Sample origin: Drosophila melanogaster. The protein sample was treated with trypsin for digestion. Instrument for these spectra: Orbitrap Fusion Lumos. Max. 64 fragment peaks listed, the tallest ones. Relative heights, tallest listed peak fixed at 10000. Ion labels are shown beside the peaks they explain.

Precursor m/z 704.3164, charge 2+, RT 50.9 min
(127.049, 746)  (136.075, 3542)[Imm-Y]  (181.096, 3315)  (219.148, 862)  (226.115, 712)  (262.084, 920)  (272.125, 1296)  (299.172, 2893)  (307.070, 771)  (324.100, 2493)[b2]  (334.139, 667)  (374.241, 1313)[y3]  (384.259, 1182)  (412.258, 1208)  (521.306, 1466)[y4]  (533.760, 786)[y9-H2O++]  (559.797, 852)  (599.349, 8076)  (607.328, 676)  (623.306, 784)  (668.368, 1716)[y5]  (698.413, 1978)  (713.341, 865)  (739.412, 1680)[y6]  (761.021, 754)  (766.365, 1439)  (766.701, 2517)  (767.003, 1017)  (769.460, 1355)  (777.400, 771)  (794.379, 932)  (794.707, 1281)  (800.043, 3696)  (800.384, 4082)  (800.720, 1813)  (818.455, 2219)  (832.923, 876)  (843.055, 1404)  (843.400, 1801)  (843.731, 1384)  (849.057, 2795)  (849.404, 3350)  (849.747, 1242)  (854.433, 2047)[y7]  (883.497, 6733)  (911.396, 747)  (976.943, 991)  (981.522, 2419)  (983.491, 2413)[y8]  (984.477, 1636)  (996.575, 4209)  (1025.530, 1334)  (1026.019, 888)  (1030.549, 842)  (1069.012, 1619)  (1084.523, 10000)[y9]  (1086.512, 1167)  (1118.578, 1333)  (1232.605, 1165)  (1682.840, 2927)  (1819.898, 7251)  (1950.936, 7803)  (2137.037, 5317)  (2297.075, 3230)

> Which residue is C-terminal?
Lysine, written K.

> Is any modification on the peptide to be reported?
Affirmative: carbamidomethylation on C2.

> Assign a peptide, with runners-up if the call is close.
YC[Carbamidomethyl]TEDAFFQVK - 99%
Probable co-eluting peptide: LANLLNAVPQGAVK/2 at m/z 704.42, with 299.172 is b3 | 599.349 is y6 | 698.413 is y7 | 883.497 is y9 | 996.575 is y10